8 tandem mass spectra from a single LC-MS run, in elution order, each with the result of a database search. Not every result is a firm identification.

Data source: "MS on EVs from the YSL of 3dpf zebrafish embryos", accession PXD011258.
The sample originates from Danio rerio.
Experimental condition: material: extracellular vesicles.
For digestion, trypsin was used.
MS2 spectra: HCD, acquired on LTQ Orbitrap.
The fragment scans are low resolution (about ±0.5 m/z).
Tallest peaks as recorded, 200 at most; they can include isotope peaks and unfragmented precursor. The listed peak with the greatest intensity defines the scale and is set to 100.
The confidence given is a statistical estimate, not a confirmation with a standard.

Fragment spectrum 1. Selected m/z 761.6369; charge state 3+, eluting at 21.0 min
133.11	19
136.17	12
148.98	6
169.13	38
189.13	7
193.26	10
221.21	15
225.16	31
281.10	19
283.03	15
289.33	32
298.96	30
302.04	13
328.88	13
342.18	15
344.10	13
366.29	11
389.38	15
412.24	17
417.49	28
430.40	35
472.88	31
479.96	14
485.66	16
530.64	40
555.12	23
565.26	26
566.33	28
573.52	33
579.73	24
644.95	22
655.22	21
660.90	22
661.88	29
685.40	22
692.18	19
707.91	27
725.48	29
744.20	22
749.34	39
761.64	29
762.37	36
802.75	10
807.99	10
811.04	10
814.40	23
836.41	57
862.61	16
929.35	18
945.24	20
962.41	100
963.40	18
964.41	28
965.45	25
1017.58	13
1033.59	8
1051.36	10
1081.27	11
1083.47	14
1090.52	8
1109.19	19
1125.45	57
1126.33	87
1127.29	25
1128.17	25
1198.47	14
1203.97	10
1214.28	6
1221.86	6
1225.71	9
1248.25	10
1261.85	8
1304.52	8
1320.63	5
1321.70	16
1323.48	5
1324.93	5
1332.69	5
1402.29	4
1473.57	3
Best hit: GYTGTHC[Carbamidomethyl]GQPVC[Carbamidomethyl]ESGC[Carbamidomethyl]QN[Deamidated]GGR
Certainty: 95%
PTMs: carbamidomethylation on C7, carbamidomethylation on C12, carbamidomethylation on C16 and deamidation on N18 | Bond coverage: 11 of 20
Annotated peaks:
136.17 imm Y
221.21 b2
289.33 y3
389.38 b7++
530.64 b10++
579.73 b11++
692.18 y6
725.48 y13++
749.34 y7
836.41 y8
962.41 b9
963.40 b9 isotope
965.45 y9
1017.58 b19-H2O++
1125.45 y10
1304.52 y12-NH3
1321.70 y12

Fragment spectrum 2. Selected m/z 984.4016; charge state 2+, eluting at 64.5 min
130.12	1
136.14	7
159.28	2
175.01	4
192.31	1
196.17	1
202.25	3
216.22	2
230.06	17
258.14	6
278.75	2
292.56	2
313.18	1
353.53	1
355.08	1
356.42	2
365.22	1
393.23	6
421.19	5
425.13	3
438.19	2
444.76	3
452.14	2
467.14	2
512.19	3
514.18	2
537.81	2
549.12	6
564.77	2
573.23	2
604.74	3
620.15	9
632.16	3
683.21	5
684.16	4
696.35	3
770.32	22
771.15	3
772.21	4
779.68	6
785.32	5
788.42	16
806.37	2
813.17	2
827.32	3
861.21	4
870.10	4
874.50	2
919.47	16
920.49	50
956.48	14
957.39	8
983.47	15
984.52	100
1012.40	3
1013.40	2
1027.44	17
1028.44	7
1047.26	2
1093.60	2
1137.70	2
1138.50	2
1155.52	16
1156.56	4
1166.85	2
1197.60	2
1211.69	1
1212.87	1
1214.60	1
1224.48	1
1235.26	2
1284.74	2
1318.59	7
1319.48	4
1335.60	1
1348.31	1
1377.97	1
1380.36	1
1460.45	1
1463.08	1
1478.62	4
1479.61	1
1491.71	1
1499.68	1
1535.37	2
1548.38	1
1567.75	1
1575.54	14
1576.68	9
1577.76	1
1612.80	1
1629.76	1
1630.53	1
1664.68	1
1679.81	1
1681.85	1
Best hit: [Carbamidomethyl]-GDYPC[Carbamidomethyl]YQAWSGNSSYR
Certainty: 70%
Annotated peaks:
136.14 imm Y
175.01 y1
230.06 b2
365.22 a3
393.23 b3
425.13 y3
512.19 y4
514.18 y9++
632.16 b5-H2O
683.21 y6
770.32 y7
771.15 y7 isotope
785.32 a6
788.42 y13++
813.17 b6
870.10 y14++
956.48 y8
957.39 y8 isotope
1012.40 b8
1013.40 b8 isotope
1027.44 y9
1028.44 y9 isotope
1155.52 y10
1156.56 y10 isotope
1318.59 y11
1319.48 y11 isotope
1478.62 y12
1479.61 y12 isotope
1575.54 y13
1576.68 y13 isotope
1630.53 b14

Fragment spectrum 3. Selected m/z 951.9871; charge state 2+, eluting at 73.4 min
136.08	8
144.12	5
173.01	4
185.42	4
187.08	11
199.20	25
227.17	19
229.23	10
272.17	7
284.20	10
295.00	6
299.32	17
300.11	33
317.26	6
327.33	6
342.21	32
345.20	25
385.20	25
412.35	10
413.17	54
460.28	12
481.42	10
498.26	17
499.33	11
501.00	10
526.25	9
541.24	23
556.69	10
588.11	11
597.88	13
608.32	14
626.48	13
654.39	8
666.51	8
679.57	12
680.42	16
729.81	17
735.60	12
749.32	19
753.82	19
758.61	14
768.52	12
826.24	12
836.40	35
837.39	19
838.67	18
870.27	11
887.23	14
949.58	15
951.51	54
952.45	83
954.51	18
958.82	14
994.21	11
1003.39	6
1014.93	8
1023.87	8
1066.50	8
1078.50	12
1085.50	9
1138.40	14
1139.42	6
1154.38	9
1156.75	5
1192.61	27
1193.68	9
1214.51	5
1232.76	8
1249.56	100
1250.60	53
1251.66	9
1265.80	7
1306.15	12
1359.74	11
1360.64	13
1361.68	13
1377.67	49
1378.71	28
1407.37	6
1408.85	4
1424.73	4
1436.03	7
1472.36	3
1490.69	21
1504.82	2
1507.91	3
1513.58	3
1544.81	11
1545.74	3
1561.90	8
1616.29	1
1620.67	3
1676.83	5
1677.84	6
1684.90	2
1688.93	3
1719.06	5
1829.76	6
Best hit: ILN[Deamidated]ALQGNEISTSTDPTK
Certainty: 99%
PTMs: deamidation on N3 | Bond coverage: 12 of 17 | Species: Danio rerio
Annotated peaks:
199.20 a2
227.17 b2
327.33 y3-H2O
342.21 b3
345.20 y3
385.20 a4
413.17 b4
460.28 y4
498.26 a5
526.25 b5
626.48 a6
654.39 b6
680.42 y13-H2O++
749.32 y7
836.40 y8
837.39 y8 isotope
949.58 y9
954.51 b9
1078.50 y10
1192.61 y11
1193.68 y11 isotope
1249.56 y12
1250.60 y12 isotope
1360.64 y13-NH3
1361.68 y13-NH3 isotope
1377.67 y13
1378.71 y13 isotope
1490.69 y14
1544.81 y15-NH3
1545.74 y15-NH3 isotope
1561.90 y15
1676.83 y16
1677.84 y16 isotope

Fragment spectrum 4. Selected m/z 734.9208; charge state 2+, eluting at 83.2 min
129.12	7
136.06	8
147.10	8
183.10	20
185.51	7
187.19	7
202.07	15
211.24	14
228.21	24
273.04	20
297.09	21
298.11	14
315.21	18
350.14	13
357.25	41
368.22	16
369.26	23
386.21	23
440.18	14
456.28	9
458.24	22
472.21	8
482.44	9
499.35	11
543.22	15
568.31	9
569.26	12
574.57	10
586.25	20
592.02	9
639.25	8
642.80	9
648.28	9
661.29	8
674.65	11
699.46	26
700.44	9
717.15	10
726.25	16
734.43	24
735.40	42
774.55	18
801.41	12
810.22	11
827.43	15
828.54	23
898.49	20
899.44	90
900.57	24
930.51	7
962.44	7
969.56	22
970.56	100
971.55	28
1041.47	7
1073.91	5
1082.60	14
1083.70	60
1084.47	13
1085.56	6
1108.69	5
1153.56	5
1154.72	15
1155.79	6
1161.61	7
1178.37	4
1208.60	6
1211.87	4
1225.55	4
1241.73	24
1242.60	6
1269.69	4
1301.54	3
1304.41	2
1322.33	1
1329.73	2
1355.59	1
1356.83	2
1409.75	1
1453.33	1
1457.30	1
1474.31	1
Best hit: LNSALAAQ[Deamidated]LQTPIK
Certainty: 95%
PTMs: deamidation on Q8 | Bond coverage: 11 of 13 | Species: Danio rerio
Annotated peaks:
129.12 y1-H2O
147.10 y1
211.24 b2-NH3
228.21 b2
297.09 b3-H2O
315.21 b3
357.25 y3
368.22 b4-H2O
369.26 b4-NH3
386.21 b4
458.24 y4
499.35 b5
568.31 y5-H2O
586.25 y5
699.46 y6
700.44 y6 isotope
726.25 prec-H2O++
828.54 y7
899.44 y8
900.57 y8 isotope
970.56 y9
971.55 y9 isotope
1083.70 y10
1154.72 y11
1155.79 y11 isotope
1241.73 y12
1242.60 y12 isotope

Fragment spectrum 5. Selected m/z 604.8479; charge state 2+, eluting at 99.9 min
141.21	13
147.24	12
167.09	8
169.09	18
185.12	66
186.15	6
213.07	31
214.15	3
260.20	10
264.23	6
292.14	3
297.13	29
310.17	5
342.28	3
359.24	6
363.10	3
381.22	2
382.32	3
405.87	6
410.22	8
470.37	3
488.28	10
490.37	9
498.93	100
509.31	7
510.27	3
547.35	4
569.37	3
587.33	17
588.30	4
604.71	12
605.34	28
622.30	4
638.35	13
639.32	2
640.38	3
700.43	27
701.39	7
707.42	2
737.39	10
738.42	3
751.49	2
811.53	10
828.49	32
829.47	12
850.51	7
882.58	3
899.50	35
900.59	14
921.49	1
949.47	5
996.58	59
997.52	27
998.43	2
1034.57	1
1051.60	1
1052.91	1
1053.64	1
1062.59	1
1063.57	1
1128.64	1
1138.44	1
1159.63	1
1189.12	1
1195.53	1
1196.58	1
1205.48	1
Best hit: [Delta:H(2)C(2)]-DAPAQIVEVLK
Certainty: 80%
Annotated peaks:
147.24 y1
185.12 a2
213.07 b2
260.20 y2
292.14 b3-H2O
310.17 b3
359.24 y3
363.10 b4-H2O
381.22 b4
405.87 y7-H2O++
470.37 y4-H2O
488.28 y4
498.93 y9++
509.31 b5
510.27 b5 isotope
569.37 y5-H2O
587.33 y5
588.30 y5 isotope
622.30 b6
700.43 y6
701.39 y6 isotope
811.53 y7-NH3
828.49 y7
829.47 y7 isotope
850.51 b8
882.58 y8-NH3
899.50 y8
900.59 y8 isotope
949.47 b9
996.58 y9
997.52 y9 isotope
1062.59 b10
1063.57 b10 isotope

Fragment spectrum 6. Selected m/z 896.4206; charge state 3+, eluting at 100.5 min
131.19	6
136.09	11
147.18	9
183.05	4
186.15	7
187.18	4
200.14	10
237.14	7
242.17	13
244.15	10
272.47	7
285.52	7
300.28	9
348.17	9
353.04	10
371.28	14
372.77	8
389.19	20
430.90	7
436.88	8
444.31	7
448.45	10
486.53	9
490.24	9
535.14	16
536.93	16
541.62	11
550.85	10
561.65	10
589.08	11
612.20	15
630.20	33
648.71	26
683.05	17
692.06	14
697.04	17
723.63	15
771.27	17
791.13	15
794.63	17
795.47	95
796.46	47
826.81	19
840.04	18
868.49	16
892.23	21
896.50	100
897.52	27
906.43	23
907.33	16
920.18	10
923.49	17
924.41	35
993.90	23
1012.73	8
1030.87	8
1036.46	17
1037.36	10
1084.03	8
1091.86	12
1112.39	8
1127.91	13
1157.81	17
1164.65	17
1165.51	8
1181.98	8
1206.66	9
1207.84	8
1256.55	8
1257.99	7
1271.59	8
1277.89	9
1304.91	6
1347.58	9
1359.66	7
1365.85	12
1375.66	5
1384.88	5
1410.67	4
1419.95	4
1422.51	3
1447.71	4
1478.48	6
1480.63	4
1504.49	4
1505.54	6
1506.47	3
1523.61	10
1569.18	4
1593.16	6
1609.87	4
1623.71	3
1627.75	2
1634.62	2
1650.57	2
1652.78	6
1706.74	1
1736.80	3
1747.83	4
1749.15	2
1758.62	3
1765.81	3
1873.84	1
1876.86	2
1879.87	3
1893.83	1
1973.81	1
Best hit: AN[Deamidated]SDDGTYVHDFSLQLQPYSTSLK
Certainty: 95%
PTMs: deamidation on N2 | Bond coverage: 9 of 23 | Species: Danio rerio
Annotated peaks:
136.09 imm Y
147.18 y1
242.17 y2-H2O
389.19 b4
589.08 b11++ or y15+++
683.05 y12++
697.04 b13-H2O++
795.47 y7
796.46 y7 isotope
826.81 b15++
906.43 y8-NH3 or b9-H2O
923.49 y8
924.41 b9
1036.46 y9
1037.36 y9 isotope
1084.03 y19-NH3++ or y19-H2O++
1164.65 y10
1165.51 y10 isotope
1410.67 b13
1505.54 b14-H2O
1506.47 b14-H2O isotope
1523.61 b14
1609.87 y14-NH3
1634.62 b15-NH3
1747.83 b16-NH3

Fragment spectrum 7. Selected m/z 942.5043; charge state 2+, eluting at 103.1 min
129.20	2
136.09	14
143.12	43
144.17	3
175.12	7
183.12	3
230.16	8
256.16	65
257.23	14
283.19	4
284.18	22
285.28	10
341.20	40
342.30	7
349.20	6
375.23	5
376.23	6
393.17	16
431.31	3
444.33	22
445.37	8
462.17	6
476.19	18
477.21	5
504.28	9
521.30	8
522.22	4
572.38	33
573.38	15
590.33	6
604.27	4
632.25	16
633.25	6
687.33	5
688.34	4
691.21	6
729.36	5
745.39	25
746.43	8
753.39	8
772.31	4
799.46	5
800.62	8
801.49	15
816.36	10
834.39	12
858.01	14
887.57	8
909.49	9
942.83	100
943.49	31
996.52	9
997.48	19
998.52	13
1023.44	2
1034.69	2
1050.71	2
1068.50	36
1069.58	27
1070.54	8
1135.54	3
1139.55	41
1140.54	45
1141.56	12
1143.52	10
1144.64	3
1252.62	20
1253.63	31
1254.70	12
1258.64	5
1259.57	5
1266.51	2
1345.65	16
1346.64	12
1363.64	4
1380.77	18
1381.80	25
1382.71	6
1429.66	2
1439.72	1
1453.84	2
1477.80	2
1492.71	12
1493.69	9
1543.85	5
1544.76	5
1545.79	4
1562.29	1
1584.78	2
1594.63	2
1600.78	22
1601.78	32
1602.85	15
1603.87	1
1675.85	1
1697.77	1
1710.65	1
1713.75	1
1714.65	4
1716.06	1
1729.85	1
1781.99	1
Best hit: [Carbamidomethyl]-LLGYQLAAYFDKPTAR
Certainty: 70%
Annotated peaks:
136.09 imm Y
143.12 a1
175.12 y1
256.16 a2
284.18 b2
341.20 b3
444.33 y4
445.37 y4 isotope
476.19 a4
504.28 b4
572.38 y5
573.38 y5 isotope
604.27 a5
632.25 b5
633.25 b5 isotope
687.33 y6
745.39 b6
746.43 b6 isotope
772.31 y13++
799.46 b7-NH3
816.36 b7 or y7-H2O
834.39 y7
887.57 b8
997.48 y8
998.52 y8 isotope
1068.50 y9
1069.58 y9 isotope
1139.55 y10
1252.62 y11
1363.64 y12-NH3
1380.77 y12
1543.85 y13
1544.76 y13 isotope
1600.78 y14

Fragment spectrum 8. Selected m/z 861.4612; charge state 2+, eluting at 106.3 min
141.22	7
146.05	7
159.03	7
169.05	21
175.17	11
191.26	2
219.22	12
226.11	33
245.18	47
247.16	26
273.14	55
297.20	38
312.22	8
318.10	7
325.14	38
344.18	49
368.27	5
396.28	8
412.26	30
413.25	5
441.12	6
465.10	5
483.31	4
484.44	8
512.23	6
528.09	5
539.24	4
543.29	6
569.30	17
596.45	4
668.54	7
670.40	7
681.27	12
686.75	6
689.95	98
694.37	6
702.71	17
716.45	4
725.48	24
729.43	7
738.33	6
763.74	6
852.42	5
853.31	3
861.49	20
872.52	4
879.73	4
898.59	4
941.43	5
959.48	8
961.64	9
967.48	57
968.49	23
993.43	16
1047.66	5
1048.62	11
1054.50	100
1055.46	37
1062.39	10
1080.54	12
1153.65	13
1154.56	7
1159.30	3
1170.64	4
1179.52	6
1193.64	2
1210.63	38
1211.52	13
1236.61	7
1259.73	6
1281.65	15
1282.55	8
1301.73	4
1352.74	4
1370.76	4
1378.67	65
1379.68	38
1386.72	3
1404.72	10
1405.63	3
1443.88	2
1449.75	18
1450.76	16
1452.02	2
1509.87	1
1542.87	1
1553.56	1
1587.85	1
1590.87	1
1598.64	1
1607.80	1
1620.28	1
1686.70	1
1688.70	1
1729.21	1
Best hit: [Delta:H(2)C(2)]-VFAPAGVSPTVMNLHR
Certainty: 85%
PTMs: an acetaldehyde adduct on the N-terminus | Bond coverage: 11 of 15
Annotated peaks:
175.17 y1
245.18 a2
273.14 b2
312.22 y2
344.18 b3
441.12 b4
484.44 y8++
512.23 b5
539.24 y4
569.30 b6
670.40 y5
689.95 y13++
716.45 y14-H2O++
725.48 y14++
738.33 b8-NH3
967.48 y8
968.49 y8 isotope
1054.50 y9
1055.46 y9 isotope
1153.65 y10
1154.56 y10 isotope
1193.64 y11-NH3
1210.63 y11
1211.52 y11 isotope
1281.65 y12
1282.55 y12 isotope
1378.67 y13
1379.68 y13 isotope
1449.75 y14
1450.76 y14 isotope